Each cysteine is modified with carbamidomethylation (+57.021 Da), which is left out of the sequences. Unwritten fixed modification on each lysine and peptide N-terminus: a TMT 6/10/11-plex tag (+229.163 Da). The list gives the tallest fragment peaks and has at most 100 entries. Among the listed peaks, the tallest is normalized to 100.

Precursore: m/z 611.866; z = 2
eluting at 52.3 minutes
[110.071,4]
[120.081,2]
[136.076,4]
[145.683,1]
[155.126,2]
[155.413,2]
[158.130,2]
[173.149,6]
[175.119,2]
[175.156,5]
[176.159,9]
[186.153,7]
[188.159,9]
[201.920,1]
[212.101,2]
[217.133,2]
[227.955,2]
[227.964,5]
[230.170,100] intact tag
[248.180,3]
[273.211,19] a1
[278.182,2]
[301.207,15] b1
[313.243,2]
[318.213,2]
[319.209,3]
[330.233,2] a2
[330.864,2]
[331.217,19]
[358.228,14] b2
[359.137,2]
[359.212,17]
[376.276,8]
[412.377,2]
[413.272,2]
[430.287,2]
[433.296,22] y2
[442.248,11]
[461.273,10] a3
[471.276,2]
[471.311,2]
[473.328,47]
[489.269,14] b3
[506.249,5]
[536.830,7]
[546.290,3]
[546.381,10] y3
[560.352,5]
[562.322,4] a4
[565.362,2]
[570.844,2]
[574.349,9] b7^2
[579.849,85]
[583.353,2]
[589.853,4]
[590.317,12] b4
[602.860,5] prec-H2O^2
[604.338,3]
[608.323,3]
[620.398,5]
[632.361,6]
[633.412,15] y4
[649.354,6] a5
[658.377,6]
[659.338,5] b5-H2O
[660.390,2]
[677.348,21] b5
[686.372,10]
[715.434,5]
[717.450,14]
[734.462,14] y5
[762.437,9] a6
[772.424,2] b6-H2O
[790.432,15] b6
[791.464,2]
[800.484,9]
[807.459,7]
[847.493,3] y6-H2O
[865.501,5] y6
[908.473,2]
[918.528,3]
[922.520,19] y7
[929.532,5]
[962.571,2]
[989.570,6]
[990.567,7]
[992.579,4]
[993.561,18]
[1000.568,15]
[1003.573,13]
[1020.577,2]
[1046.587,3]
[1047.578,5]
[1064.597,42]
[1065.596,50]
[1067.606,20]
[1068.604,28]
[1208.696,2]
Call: AGMTSLKG
How sure: 99%
Other candidates: none
Modified residues: only the fixed ones
Calculated monoisotopic mass: 1221.7157 Da
Share of listed intensity explained: 37%
Order not fixed by the main ion series: none

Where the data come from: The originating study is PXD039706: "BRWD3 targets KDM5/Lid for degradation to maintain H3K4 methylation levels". The sample analysed here came from Drosophila melanogaster. Protease for the digest: trypsin. Tandem mass spectra were obtained on Orbitrap Fusion by means of HCD fragmentation.